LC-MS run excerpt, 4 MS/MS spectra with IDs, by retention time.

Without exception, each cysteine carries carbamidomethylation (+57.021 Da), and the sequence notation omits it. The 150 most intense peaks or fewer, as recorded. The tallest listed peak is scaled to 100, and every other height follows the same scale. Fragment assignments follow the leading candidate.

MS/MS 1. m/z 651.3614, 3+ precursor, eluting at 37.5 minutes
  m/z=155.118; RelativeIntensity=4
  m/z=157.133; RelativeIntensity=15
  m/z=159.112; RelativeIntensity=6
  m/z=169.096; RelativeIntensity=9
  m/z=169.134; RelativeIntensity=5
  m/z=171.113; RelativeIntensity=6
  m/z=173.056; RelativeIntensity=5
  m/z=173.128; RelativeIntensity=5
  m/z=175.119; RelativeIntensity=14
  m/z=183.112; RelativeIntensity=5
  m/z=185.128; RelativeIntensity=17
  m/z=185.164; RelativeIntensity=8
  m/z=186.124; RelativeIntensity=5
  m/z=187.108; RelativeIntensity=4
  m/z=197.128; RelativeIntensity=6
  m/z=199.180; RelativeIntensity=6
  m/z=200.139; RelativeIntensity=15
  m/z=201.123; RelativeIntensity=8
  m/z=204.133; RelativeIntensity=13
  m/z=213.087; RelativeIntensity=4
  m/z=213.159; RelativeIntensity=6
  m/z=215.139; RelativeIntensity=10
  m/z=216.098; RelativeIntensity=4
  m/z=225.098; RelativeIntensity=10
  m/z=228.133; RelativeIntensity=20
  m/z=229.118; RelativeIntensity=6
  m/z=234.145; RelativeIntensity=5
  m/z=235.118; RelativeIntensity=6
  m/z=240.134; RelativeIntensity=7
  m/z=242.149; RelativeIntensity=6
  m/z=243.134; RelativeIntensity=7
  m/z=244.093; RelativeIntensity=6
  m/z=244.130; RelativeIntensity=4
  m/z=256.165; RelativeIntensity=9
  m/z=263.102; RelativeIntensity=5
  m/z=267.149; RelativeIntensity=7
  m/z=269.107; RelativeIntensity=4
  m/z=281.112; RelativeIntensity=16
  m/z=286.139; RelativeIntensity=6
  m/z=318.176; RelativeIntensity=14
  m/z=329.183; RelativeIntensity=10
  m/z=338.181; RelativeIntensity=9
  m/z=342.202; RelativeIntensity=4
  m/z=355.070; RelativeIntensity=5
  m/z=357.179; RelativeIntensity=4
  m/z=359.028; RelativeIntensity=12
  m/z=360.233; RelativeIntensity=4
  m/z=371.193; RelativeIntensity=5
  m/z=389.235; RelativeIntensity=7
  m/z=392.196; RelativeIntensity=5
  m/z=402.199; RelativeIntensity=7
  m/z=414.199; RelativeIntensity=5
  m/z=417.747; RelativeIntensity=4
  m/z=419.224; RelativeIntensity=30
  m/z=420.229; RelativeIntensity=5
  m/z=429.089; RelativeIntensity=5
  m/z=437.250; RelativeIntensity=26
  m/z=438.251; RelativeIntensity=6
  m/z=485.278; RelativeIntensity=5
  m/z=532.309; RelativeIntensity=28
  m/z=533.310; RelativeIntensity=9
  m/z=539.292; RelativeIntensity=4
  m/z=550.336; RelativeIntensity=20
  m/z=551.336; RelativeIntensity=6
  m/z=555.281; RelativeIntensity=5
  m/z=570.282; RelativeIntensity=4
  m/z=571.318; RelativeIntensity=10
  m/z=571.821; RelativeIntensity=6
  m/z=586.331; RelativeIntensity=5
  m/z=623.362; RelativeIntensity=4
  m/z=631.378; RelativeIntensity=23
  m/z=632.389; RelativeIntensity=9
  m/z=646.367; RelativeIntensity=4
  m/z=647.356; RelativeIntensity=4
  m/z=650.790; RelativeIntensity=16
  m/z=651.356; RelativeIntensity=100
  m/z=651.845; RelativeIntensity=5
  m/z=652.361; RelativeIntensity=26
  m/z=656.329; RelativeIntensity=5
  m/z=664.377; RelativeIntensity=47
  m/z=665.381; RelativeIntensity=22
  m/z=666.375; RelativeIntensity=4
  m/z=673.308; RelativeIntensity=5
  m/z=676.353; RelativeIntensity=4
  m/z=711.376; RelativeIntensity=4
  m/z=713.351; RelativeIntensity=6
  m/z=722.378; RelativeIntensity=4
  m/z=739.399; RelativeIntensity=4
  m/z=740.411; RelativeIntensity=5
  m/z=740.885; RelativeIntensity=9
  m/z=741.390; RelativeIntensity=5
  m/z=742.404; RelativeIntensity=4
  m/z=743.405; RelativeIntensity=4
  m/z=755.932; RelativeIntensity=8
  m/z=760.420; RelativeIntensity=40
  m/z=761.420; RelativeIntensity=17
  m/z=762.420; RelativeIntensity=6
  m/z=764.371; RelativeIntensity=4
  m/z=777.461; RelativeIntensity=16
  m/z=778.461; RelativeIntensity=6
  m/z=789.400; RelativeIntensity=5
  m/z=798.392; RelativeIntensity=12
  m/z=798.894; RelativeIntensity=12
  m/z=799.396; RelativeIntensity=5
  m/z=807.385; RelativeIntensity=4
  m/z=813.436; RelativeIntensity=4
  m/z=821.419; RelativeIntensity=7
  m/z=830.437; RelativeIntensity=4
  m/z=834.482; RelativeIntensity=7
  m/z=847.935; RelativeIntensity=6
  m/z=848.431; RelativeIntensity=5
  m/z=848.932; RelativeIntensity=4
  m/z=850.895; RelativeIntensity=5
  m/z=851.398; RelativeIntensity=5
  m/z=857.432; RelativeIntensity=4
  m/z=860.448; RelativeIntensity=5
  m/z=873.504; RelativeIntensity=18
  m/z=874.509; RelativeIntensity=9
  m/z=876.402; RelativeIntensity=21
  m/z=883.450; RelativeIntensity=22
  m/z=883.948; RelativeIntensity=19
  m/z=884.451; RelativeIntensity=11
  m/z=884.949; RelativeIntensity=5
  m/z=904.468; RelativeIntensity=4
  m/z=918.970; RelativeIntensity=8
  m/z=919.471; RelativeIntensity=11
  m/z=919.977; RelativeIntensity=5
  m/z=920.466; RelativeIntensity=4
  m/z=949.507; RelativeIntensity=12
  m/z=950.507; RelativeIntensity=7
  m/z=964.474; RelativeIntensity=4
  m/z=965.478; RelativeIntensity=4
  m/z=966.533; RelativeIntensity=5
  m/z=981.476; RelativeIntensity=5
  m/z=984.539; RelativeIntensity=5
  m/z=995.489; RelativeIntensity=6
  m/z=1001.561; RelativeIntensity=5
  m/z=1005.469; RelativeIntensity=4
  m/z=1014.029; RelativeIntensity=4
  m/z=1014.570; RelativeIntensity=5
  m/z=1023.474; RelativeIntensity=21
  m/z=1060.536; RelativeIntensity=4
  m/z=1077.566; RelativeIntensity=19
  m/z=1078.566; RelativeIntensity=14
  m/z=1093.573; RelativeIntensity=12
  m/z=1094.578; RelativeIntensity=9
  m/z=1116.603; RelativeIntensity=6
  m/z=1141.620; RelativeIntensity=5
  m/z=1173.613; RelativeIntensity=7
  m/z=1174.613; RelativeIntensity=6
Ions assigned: 204.133 = y2 +GK | 318.176 = y3 +N | 419.224 = y4 +T | 532.309 = y5 +I | 631.378 = y6 +V | 760.420 = y7 +E | 873.504 = y8 +L | 1001.561 = y9 +Q | 1173.613 = y11 +GD | 225.098 = b2 +HS | 338.181 = b3 +I | 437.250 = b4 +V | 550.336 = b5 +I | 664.377 = b6 +N | 777.461 = b7 +L | 389.235 = b7^2+ | 834.482 = b8 +G | 417.747 = b8^2+ | 949.507 = b9 +D | 1077.566 = b10 +Q | 539.292 = b10^2+ | 186.124 = y2-H2O | 187.108 = y2-NH3 | 402.199 = y4-NH3 | 742.404 = y7-H2O | 984.539 = y9-NH3 | 646.367 = b6-H2O | 647.356 = b6-NH3 | 1060.536 = b10-NH3 | 171.113 = int LG | 173.056 = int GD | 173.128 = int SI-CO | 183.112 = int SI-H2O | 185.164 = int IV-CO | 197.128 = int IT-H2O | 200.139 = int IN-CO | 201.123 = int SI | 213.159 = int IV | 215.139 = int IT | 216.098 = int TN | 228.133 = int IN | 229.118 = int EV | 242.149 = int QL | 243.134 = int LE | 244.093 = int DQ | 286.139 = int LGD | 329.183 = int ITN | 342.202 = int LEV | 357.179 = int DQL | 371.193 = int QLE | 414.199 = int LGDQ | 420.229 = y4 iso1 | 438.251 = b4 iso1 | 533.310 = y5 iso1 | 551.336 = b5 iso1 | 665.381 = b6 iso1 | 743.405 = y7-H2O iso1 | 761.420 = y7 iso1 | 762.420 = y7 iso2 | 778.461 = b7 iso1 | 874.509 = y8 iso1 | 950.507 = b9 iso1 | 1078.566 = b10 iso1 | 1174.613 = y11 iso1
Match: HSIVINLGDQLEVITNGK as its M+2 isotope 0.99
PTMs: none; Monoisotopic mass: 1949.0582 Da; Bonds covered: 15 of 17; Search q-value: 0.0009

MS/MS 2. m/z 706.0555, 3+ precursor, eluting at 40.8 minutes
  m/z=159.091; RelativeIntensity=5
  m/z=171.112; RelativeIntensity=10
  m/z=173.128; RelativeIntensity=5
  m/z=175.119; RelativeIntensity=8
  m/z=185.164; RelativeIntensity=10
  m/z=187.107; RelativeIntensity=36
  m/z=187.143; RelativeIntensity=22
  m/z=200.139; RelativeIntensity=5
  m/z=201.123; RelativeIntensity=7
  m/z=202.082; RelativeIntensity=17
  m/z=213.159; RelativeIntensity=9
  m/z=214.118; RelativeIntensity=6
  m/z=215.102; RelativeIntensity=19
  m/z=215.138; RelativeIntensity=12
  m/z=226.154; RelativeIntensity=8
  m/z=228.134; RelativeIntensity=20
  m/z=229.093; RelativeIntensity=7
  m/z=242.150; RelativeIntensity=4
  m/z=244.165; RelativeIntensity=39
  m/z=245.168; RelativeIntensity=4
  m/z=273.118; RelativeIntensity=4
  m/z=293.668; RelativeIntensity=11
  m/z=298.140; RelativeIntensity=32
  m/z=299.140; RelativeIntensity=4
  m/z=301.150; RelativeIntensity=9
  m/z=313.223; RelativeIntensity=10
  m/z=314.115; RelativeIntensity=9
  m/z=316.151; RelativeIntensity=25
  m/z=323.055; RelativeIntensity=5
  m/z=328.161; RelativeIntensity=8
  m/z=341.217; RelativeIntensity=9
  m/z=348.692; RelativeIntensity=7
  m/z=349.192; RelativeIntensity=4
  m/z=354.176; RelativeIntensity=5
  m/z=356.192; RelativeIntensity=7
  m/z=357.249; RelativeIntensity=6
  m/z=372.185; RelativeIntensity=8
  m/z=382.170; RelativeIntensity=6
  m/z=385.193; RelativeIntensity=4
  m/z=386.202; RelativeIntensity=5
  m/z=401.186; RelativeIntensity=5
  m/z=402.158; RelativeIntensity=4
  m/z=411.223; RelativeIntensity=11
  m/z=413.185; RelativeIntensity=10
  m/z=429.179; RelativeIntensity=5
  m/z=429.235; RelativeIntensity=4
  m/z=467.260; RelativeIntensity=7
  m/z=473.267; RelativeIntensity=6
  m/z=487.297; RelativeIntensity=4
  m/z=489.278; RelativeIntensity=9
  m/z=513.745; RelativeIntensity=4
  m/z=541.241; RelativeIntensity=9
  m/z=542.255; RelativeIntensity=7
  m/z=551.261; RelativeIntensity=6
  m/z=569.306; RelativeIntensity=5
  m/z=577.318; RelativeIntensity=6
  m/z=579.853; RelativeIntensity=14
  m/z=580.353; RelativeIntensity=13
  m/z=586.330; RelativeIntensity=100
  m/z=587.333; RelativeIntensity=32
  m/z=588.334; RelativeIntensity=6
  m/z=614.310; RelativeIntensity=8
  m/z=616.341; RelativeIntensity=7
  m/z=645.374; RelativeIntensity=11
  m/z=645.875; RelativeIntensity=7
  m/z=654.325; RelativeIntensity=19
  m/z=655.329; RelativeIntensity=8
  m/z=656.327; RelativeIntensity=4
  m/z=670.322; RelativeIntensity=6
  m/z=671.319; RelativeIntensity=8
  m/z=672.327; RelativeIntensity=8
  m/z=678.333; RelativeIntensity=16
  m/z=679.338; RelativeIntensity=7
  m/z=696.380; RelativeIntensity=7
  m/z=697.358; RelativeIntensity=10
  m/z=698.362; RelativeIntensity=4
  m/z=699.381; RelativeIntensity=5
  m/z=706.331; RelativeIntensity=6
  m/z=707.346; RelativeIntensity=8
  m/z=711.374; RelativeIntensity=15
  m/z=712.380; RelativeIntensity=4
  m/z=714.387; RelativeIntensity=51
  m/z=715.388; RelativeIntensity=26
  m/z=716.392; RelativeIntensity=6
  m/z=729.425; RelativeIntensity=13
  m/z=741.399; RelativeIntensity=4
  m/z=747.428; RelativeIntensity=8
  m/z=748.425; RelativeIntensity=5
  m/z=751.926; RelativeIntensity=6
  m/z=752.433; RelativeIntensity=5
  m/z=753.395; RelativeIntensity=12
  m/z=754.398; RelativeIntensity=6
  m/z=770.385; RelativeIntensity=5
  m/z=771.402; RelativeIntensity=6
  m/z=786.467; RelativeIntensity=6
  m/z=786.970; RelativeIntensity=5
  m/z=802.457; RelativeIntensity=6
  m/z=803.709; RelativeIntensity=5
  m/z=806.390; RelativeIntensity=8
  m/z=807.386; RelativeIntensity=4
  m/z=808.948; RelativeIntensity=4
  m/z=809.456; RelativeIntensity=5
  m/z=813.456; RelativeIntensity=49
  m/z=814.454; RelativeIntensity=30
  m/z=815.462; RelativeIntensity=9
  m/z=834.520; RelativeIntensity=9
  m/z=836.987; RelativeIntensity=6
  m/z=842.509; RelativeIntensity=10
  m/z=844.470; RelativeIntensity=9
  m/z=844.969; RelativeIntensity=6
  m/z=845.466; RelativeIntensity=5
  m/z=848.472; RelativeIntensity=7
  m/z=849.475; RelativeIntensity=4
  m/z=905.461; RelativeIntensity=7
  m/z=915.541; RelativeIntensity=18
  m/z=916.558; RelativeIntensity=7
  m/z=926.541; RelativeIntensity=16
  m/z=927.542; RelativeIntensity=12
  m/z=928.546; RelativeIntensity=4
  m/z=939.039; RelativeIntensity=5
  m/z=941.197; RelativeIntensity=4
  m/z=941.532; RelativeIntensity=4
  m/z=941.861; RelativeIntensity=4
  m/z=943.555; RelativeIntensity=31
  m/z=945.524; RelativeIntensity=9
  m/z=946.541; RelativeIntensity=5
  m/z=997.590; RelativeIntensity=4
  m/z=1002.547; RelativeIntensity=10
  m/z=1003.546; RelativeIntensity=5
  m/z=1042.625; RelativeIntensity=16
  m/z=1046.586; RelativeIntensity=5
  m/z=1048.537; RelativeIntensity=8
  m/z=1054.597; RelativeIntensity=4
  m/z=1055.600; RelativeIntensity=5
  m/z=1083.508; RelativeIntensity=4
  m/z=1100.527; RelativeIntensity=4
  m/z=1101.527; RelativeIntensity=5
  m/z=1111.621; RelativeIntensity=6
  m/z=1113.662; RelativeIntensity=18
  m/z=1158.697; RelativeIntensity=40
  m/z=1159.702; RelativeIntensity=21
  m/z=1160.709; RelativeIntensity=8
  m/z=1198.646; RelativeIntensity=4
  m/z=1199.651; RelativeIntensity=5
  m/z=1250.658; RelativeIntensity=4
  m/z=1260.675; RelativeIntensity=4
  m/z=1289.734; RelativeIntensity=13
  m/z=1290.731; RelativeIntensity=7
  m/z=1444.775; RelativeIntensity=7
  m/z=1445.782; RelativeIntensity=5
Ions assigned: 244.165 = y2 +PK | 357.249 = y3 +L | 834.520 = y7 | 1158.697 = y10 +PNI | 579.853 = y10^2+ | 1289.734 = y11 +M | 645.374 = y11^2+ | 751.926 = y14^2+ +GGV | 808.948 = y15^2+ +N | 844.470 = y16^2+ +A | 215.102 = b2 +DV | 316.151 = b3 +T | 429.235 = b4 +I | 614.310 = b6 +AN | 226.154 = y2-H2O | 298.140 = b3-H2O | 411.223 = b4-H2O | 187.107 = a2 | 214.118 = int GGV | 229.093 = int NGG | 328.161 = int NGGV | 341.217 = int NLL | 356.192 = int IANG | 385.193 = int GVMP | 245.168 = y2 iso1 | 299.140 = b3-H2O iso1 | 580.353 = y10^2+ iso1 | 645.875 = y11^2+ iso1 | 752.433 = y14^2+ iso1 | 809.456 = y15^2+ iso1 | 844.969 = y16^2+ iso1 | 845.466 = y16^2+ iso2 | 1159.702 = y10 iso1 | 1160.709 = y10 iso2 | 1290.731 = y11 iso1
Match: DVTIANGGVMPNIHNLLLPK 0.90
PTMs: none; Monoisotopic mass: 2115.1510 Da; Bonds covered: 10 of 19; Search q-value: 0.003

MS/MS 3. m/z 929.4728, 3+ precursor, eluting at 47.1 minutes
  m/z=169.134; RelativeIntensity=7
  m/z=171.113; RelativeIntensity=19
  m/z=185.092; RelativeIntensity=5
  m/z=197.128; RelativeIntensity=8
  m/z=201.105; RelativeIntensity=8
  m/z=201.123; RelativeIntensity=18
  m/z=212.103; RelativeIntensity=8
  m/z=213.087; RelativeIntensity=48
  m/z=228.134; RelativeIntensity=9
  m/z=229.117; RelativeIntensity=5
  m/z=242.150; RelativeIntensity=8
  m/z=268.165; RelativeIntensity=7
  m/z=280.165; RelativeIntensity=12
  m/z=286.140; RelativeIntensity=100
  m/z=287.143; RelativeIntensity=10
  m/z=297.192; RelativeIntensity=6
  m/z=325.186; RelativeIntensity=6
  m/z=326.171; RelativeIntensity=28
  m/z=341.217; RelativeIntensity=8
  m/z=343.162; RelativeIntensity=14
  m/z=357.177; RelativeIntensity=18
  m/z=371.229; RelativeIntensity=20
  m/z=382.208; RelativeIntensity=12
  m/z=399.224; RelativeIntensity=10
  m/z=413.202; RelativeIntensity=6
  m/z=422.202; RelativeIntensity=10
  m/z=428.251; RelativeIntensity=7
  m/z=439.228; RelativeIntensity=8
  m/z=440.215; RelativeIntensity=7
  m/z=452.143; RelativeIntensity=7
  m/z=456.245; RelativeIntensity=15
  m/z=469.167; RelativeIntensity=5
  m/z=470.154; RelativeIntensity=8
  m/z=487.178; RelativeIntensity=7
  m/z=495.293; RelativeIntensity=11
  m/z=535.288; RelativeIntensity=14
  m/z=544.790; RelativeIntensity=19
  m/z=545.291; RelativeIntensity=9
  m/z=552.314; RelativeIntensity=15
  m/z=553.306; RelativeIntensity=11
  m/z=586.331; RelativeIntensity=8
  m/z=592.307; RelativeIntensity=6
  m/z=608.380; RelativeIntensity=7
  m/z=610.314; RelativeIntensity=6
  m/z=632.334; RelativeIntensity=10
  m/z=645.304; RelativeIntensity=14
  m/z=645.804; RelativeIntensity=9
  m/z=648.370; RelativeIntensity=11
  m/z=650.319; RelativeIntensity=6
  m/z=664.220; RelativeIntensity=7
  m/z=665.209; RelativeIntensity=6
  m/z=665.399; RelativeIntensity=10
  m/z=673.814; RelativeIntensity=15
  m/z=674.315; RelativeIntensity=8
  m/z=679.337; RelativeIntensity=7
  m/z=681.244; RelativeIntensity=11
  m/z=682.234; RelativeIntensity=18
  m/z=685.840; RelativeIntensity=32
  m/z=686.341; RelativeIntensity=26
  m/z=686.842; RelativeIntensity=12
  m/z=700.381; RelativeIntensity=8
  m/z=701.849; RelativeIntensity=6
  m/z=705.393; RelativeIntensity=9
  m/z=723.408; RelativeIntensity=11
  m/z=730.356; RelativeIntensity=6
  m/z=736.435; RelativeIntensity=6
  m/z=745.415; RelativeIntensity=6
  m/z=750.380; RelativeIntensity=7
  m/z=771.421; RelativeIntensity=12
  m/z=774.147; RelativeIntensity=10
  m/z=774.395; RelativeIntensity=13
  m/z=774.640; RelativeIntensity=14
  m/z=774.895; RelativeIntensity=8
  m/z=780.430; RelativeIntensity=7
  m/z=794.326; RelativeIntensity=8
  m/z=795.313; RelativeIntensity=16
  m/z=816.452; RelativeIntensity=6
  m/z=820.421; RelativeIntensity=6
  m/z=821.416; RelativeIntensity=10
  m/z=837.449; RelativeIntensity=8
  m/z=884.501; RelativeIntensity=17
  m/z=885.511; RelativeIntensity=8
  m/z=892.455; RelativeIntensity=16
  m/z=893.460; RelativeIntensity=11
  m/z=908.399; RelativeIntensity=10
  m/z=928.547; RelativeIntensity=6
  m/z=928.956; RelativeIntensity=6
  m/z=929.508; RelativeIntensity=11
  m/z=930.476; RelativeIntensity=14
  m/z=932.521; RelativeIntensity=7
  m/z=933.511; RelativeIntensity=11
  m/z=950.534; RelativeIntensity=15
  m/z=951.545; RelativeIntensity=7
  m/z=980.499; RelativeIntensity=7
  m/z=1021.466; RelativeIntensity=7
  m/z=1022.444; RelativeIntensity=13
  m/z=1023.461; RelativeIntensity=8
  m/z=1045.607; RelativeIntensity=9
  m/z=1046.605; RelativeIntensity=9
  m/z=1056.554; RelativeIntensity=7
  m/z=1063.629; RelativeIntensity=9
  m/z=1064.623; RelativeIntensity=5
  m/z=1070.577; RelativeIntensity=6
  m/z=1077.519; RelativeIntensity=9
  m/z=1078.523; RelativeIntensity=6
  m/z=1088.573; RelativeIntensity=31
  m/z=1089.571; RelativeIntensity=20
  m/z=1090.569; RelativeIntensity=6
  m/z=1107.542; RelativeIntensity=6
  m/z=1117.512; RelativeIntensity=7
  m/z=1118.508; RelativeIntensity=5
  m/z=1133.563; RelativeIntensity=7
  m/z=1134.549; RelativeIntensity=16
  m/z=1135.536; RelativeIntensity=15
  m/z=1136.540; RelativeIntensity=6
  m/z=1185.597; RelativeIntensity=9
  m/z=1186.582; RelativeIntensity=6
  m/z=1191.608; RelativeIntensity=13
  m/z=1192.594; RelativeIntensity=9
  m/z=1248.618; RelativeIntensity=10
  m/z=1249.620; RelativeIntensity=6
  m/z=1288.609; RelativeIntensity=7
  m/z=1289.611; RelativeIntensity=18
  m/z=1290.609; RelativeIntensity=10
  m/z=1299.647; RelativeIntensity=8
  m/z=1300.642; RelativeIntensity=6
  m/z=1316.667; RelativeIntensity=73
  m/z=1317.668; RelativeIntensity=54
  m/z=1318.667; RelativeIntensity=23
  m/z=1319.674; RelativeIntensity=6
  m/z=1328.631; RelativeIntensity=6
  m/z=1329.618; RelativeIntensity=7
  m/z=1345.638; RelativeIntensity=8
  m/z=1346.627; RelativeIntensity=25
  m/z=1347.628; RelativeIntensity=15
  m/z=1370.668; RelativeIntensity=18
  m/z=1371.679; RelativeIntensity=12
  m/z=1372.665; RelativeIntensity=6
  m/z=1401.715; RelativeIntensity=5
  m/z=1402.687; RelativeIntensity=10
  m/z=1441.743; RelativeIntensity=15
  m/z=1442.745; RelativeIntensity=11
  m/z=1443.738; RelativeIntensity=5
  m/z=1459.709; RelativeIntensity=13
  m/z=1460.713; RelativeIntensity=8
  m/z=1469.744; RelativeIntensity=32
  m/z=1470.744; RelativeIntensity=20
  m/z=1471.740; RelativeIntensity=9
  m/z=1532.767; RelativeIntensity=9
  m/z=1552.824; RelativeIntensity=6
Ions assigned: 679.337 = y6 | 750.380 = y7 +A | 821.416 = y8 +A | 892.455 = y9 +A | 1088.573 = y11 +PV | 544.790 = y11^2+ | 610.314 = y12^2+ +M | 1316.667 = y13 +P | 700.381 = b6 | 771.421 = b7 +A | 884.501 = b8 +L | 1056.554 = b10 +GD | 1185.597 = b11 +E | 1299.647 = b12 +N | 650.319 = b12^2+ | 1370.668 = b13 +A | 685.840 = b13^2+ | 1469.744 = b14 +V | 1441.743 = a14 | 242.150 = int ALG | 268.165 = int AVP | 286.140 = int LGD | 357.177 = int ALGD | 382.208 = int NAVP | 287.143 = int LGD iso1 | 545.291 = y11^2+ iso1 | 686.341 = b13^2+ iso1 | 686.842 = b13^2+ iso2 | 885.511 = b8 iso1 | 893.460 = y9 iso1 | 1089.571 = y11 iso1 | 1090.569 = y11 iso2 | 1300.642 = b12 iso1 | 1317.668 = y13 iso1 | 1318.667 = y13 iso2 | 1319.674 = y13 iso3 | 1371.679 = b13 iso1 | 1442.745 = a14 iso1 | 1443.738 = a14 iso2 | 1470.744 = b14 iso1 | 1471.740 = b14 iso2
Match: DMRLALALGDENAVPMPVAAAANEAFK as its M+1 isotope 0.99
PTMs: none; Monoisotopic mass: 2784.3939 Da; Bonds covered: 14 of 26; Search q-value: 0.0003

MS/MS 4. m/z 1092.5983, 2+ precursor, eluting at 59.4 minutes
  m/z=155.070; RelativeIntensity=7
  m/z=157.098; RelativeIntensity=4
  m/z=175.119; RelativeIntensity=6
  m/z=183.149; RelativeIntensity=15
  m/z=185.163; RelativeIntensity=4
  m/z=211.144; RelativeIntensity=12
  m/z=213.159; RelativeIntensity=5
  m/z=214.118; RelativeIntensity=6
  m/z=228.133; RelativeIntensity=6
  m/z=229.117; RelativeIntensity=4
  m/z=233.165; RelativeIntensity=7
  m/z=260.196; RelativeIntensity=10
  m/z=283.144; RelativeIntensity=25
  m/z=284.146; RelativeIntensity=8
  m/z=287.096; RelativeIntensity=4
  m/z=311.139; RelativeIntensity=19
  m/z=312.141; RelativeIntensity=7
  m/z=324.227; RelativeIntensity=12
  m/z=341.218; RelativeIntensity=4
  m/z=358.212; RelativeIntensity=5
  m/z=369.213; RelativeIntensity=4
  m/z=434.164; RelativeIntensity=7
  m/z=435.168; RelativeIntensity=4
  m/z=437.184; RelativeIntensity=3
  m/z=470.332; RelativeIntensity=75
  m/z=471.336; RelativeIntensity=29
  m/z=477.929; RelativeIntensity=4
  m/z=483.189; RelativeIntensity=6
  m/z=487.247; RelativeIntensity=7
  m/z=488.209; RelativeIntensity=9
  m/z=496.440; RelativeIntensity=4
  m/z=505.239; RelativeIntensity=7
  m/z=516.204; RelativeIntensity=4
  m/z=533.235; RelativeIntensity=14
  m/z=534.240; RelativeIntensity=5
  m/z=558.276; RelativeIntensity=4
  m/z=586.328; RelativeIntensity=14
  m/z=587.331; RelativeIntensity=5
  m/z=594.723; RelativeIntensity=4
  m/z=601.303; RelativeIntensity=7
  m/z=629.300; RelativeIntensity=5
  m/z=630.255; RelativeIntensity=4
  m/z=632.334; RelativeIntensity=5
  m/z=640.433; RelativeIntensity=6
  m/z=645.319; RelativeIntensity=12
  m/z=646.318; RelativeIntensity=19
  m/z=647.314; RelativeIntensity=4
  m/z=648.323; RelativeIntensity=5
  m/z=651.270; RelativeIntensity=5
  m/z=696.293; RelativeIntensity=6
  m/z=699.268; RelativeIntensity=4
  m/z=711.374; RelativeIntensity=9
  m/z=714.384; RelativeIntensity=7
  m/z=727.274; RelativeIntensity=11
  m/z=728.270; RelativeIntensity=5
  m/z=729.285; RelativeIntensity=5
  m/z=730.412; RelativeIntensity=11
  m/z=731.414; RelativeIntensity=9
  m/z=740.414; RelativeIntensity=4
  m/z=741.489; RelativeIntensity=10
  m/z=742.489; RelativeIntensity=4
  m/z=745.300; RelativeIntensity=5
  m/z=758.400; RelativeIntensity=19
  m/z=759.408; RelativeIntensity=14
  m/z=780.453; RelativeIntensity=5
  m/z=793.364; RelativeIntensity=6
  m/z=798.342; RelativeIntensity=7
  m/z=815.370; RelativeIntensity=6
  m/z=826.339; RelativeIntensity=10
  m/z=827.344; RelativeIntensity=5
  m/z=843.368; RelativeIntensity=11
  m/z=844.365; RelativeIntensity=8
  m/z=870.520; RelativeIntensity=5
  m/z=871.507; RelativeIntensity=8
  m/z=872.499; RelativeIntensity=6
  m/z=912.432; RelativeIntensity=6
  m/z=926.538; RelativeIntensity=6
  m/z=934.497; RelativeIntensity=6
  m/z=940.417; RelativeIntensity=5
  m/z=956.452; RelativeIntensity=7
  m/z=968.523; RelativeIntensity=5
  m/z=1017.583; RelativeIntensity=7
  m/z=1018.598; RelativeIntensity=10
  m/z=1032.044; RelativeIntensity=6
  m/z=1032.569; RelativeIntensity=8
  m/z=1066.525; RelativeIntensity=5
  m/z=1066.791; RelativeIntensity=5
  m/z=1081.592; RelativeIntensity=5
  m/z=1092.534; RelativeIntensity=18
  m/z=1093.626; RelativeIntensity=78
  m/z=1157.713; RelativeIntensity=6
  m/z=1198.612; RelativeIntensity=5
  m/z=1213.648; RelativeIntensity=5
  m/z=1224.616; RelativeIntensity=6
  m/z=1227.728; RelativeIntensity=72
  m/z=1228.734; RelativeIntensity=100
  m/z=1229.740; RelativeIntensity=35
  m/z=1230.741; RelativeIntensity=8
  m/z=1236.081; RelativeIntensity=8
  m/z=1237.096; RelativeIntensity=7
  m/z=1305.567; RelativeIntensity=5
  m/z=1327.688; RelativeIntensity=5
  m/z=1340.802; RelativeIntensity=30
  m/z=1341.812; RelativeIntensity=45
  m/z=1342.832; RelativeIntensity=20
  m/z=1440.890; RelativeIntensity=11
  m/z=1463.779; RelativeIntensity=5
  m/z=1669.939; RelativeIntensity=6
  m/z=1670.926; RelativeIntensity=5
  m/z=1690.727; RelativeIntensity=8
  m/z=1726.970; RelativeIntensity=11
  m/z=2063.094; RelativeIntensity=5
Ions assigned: 260.196 = y2 +LK | 470.332 = y4 +PL | 640.433 = y6 +GI | 741.489 = y7 +T | 870.520 = y8 +E | 1017.583 = y9 +F | 1227.728 = y11 +PL | 1340.802 = y12 +L | 311.139 = b2 +FY | 630.255 = b5 +FGD | 843.368 = b7 +NV | 956.452 = b8 +L | 727.274 = b6-NH3 | 826.339 = b7-NH3 | 283.144 = a2 | 815.370 = a7 | 287.096 = int GDN | 324.227 = int LPL | 358.212 = int PLF | 369.213 = int TGIP | 434.164 = int FGDN | 483.189 = int YFGD | 645.319 = int PLFETG | 284.146 = a2 iso1 | 312.141 = b2 iso1 | 471.336 = y4 iso1 | 646.318 = int PLFETG iso1 | 742.489 = y7 iso1 | 827.344 = b7-NH3 iso1 | 844.365 = b7 iso1 | 1228.734 = y11 iso1 | 1229.740 = y11 iso2 | 1230.741 = y11 iso3 | 1341.812 = y12 iso1
Match: FYFGDNVLPLFETGIPLLK as its M+1 isotope 0.99
PTMs: none; Monoisotopic mass: 2182.1714 Da; Bonds covered: 10 of 18; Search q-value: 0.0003

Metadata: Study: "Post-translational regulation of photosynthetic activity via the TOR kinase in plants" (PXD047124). The material is from Nicotiana benthamiana. The study asks how TOR kinase regulates the chloroplast ppGpp synthase RSH3. Proteomic runs in Nicotiana benthamiana leaves test proximity labelling of proteins by TurboID-LST8 against a TurboID-YFP control (with or without co-expressed RSH3-GFP, 30 min or 2 h biotin). They also map phosphosites on immunoprecipitated RSH3 N-terminal region-GFP after TOR inhibition with AZD-8055 or a mock control. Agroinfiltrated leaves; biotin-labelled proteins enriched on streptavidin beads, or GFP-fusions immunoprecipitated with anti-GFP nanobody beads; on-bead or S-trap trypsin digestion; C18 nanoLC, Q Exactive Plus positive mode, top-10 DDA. The sample: material: leaf; treatment: vehicle (DMSO). Enzyme: trypsin. Fragmentation type: HCD.